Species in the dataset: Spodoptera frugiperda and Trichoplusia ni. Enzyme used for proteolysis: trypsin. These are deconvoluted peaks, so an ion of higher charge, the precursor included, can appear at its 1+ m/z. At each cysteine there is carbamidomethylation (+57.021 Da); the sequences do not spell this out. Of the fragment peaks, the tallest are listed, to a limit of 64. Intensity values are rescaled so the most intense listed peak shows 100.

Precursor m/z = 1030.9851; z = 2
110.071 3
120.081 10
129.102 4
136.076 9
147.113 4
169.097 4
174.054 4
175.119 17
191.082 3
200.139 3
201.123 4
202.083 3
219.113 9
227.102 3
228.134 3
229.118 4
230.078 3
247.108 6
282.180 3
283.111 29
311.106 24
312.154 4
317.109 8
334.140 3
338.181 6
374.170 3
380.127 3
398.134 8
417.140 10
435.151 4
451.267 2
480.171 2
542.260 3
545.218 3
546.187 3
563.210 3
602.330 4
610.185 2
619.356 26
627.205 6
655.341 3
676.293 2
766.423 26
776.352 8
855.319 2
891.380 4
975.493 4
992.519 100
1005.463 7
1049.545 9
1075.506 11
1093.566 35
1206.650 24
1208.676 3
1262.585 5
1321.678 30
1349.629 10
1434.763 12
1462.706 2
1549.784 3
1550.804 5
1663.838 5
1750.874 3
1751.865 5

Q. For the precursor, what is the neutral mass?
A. It is 2059.956 Da, since (m/z − 1.00728) × 2 gives that value.

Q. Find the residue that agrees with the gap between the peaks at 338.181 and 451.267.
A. The difference is 113.086, which corresponds to leucine or isoleucine (L/I), residue mass 113.084.

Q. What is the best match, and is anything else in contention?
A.
  M[+15.9949]YSNDLDLTPEFPAIYR | confident

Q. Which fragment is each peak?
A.
- 992.519: y8
- 1093.566: y9
- 1321.678: y11
- 283.111: a2
- 619.356: y5
- 766.423: y6
- 311.106: b2
- 1206.650: y10
- 175.119: y1
- 1434.763: y12
- 120.081: Imm-F
- 136.076: Imm-Y
- 398.134: b3
- 317.109: internal SND
- 338.181: y2
- 247.108: b2-CH4SO
- 627.205: b5
- 1751.865: y15 iso1
- 1663.838: y14
- 602.330: y5-NH3
- 229.118: internal DL
- 201.123: internal DL-CO
- 169.097: internal PA
- 975.493: y8-NH3
- 1549.784: y13
- 202.083: internal SN
- 374.170: internal PEF
- 1750.874: y15
- 227.102: internal PE
- 282.180: internal PAI
- 655.341: internal PEFPAI
- 563.210: b5-CH4SO
- 542.260: internal PEFPA
- 230.078: internal ND
- 334.140: b3-CH4SO
- 380.127: b3-H2O
- 676.293: b6-CH4SO
- 480.171: internal YSND
- 610.185: b5-NH3
- 451.267: y3
- 855.319: b7